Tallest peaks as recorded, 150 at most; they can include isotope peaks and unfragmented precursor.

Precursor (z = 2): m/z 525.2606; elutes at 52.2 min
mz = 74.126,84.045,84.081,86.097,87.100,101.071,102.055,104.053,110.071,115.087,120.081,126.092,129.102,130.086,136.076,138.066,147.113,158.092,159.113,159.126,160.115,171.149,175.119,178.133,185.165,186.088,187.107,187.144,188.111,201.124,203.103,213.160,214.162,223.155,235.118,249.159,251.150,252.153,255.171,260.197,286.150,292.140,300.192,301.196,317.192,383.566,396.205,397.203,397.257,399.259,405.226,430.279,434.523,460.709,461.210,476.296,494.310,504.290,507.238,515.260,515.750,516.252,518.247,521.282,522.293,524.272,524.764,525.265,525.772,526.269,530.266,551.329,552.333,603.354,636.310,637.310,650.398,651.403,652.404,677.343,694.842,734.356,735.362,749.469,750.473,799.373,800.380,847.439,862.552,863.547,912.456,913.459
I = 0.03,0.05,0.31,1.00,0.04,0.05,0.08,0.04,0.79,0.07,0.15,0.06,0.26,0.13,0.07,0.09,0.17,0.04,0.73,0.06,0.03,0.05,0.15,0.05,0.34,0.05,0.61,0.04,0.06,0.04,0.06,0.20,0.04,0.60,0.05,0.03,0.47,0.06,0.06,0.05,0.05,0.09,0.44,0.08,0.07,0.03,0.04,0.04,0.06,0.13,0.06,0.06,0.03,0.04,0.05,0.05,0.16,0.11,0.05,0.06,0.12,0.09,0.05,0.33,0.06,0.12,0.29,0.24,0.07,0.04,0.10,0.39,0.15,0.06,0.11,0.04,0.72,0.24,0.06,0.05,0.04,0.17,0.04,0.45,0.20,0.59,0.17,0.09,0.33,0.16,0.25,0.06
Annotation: 175.119 = y1 +R; 521.282 = y4 +AFQ; 636.310 = y5 +D; 799.373 = y6 +Y; 912.456 = y7 +L; 251.150 = b2 +HL; 158.092 = y1-NH3; 286.150 = y2-NH3; 396.205 = b3-H2O; 223.155 = a2; 525.265 = p++; 84.045 = immonium Q-NH3; 86.097 = immonium L/I; 101.071 = immonium Q; 110.071 = immonium H; 120.081 = immonium F; 136.076 = immonium Y; 87.100 = immonium L/I isotope; 252.153 = b2 isotope; 637.310 = y5 isotope; 800.380 = y6 isotope; 913.459 = y7 isotope
Rank 1: HLYDAFQR, 99%
Modifications: none
Calculated mass: 1048.5090 Da
Intensity explained: 36%
Bonds covered: 5 of 7
Protein: SIR2-like domain-containing protein (BATR1942_18100, A0ABM5M326)
Residues: 448-455
Protein's organism: Bacillus atrophaeus
Precursor neutral mass: 1048.507 Da
Looks chimeric with: SVIVVGPHLK (2+), giving 147.113 = y1; 187.107 = b2; 260.197 = y2; 300.192 = b3; 397.257 = y3; 399.259 = b4; 494.310 = y4; 551.329 = y5; 650.398 = y6; 652.404 = b7; 749.469 = y7; 862.552 = y8

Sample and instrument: In terms of species, the sample is from Bacillus atrophaeus ATCC 9372. Conditions of this sample: strain: ATCC 9372; material: spores; extract: SDS-PAGE single band, trypsin digest. Protease: trypsin. Spectrometer: Q Exactive HF.